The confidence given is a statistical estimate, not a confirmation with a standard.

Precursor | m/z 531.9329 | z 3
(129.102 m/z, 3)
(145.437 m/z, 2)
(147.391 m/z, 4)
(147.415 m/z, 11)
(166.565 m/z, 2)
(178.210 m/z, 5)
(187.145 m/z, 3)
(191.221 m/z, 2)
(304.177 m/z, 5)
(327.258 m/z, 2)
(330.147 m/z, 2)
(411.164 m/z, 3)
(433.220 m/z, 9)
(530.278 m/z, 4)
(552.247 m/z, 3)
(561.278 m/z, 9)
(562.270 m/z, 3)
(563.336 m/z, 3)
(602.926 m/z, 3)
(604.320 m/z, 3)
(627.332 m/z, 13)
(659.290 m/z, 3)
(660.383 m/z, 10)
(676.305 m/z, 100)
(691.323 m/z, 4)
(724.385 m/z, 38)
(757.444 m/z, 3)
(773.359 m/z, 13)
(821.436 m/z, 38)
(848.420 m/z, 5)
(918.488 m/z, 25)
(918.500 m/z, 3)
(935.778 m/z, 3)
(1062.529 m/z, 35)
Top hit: RFEQDPPPPHVM[Oxidation]K
Match probability: 0.99
Lower-ranked matches: n/a
Modifications: oxidation on M12; Monoisotopic mass: 1592.7769 Da; Explained intensity: 72%; Bond coverage: 8 of 12; Protein: Phosphatidylinositol 4-kinase type 2 (LOC113499295, A0A7E5W4U0)
Annotated peaks:
(129.102 m/z, 3) <y1-H2O>
(145.437 m/z, 2) <?>
(147.391 m/z, 4) <?>
(147.415 m/z, 11) <?>
(166.565 m/z, 2) <?>
(178.210 m/z, 5) <?>
(187.145 m/z, 3) <?>
(191.221 m/z, 2) <?>
(304.177 m/z, 5) <b2>
(327.258 m/z, 2) <?>
(330.147 m/z, 2) <b5-NH3 2+>
(411.164 m/z, 3) <?>
(433.220 m/z, 9) <b3>
(530.278 m/z, 4) <y4>
(552.247 m/z, 3) <?>
(561.278 m/z, 9) <b4>
(562.270 m/z, 3) <?>
(563.336 m/z, 3) <?>
(602.926 m/z, 3) <?>
(604.320 m/z, 3) <?>
(627.332 m/z, 13) <y5>
(659.290 m/z, 3) <?>
(660.383 m/z, 10) <y6-CH4SO>
(676.305 m/z, 100) <b5>
(691.323 m/z, 4) <?>
(724.385 m/z, 38) <y6>
(757.444 m/z, 3) <?>
(773.359 m/z, 13) <b6>
(821.436 m/z, 38) <y7>
(848.420 m/z, 5) <?>
(918.488 m/z, 25) <y8>
(918.500 m/z, 3) <?>
(935.778 m/z, 3) <?>
(1062.529 m/z, 35) <?>

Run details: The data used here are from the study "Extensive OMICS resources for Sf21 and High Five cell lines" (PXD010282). Species in the dataset: Spodoptera frugiperda and Trichoplusia ni. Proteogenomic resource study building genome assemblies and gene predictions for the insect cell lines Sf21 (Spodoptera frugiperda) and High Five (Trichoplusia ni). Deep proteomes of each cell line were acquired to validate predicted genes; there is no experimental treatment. Recorded for this sample: strain: High Five; material: cells; extract: tryptic peptides, high pH reversed-phase prefractionated; method: MaxQuant Andromeda peak list, HCD FTMS. Proteins were proteolysed with trypsin. Note that fragments of known charge are reported as if singly charged.